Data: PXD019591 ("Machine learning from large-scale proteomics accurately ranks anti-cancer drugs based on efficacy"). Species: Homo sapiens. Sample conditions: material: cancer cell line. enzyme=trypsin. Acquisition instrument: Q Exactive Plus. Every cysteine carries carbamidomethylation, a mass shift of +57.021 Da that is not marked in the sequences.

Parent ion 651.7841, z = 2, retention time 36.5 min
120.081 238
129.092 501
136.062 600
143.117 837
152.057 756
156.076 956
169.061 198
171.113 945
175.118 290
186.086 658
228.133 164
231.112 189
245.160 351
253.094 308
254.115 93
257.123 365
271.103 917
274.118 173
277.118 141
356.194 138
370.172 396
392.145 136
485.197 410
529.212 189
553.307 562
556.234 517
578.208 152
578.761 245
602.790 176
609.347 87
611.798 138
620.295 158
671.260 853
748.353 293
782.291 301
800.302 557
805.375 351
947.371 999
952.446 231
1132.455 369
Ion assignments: 120.081 (imm F), 143.117 (a2), 156.076 (y1), 171.113 (b2), 186.086 (int(GQ)), 228.133 (b3), 253.094 (y2-H2O), 257.123 (int(AGQ)), 271.103 (y2), 277.118 (int(FE)), 356.194 (b4), 370.172 (y3), 392.145 (int(FED)), 485.197 (y4), 529.212 (y9-H2O^2), 556.234 (y5), 671.260 (y6), 782.291 (y7-H2O), 800.302 (y7), 947.371 (y8), 1132.455 (y10)
Best match: VAGQFEDADVDH
Conf.: 99%
Could also be: none close
Chemical formula: C55H79N15O22
Error: +0.9 ppm
Matched intensity: 65%
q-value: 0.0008
Source protein: Methylosome subunit pICln (CLNS1A, P54105)
Species: Homo sapiens